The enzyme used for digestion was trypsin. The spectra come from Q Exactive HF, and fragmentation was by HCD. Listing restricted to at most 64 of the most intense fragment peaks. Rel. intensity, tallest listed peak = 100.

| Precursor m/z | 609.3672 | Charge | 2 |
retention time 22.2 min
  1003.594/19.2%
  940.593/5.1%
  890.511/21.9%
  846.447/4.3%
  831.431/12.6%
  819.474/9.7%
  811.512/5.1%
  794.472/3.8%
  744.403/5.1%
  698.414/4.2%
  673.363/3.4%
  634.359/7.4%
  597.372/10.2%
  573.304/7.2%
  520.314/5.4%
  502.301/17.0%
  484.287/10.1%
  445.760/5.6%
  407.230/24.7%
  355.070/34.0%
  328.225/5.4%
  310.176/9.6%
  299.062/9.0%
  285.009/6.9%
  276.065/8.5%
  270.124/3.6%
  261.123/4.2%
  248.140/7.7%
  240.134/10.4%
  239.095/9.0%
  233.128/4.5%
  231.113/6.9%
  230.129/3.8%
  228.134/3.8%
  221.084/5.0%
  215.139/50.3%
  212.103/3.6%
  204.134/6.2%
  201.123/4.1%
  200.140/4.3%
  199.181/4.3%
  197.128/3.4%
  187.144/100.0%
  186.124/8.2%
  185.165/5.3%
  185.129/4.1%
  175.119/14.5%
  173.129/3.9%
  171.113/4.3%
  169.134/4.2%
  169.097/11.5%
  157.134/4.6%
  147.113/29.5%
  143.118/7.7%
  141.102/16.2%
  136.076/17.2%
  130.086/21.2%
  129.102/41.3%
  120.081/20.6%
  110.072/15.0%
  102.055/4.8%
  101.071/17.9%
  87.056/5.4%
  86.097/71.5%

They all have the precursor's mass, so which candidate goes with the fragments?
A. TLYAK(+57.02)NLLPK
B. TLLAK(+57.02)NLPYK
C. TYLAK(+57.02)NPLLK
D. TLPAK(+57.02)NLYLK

B; TLLAK(+57.02)NLPYK.

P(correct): 90%
Marked peaks:
- imm(L/I), 86.097
- imm(N), 87.056
- y1-H2O, 129.102
- y1-NH3, 130.086
- imm(Y), 136.076
- y1, 147.113
- int LA-CO, 157.134
- int LA, 185.129
- a2, 187.144
- b2-H2O, 197.128
- int NL-CO, 200.140
- b2, 215.139
- int NL, 228.134
- int PY-CO, 233.128
- int PY, 261.123
- y2, 310.176
- b3, 328.225
- y3, 407.230
- y7++, 445.760
- int LAK(+57.02)N, 484.287
- y8++, 502.301
- y4, 520.314
- y5, 634.359
- b7-NH3, 794.472
- b7, 811.512
- y6, 819.474
- y7, 890.511
- y8, 1003.594